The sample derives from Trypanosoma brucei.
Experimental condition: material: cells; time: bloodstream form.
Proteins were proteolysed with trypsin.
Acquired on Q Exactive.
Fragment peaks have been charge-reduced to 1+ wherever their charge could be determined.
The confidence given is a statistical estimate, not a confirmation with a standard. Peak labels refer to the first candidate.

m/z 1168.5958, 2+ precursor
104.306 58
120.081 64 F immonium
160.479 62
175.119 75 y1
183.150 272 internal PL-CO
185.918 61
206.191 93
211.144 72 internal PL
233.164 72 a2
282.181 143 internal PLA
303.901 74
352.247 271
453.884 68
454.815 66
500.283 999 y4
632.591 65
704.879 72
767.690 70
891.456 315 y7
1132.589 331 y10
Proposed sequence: LFPLATMEETAAAVLYDPVER, 0.60
Neutral mass: 2335.177 Da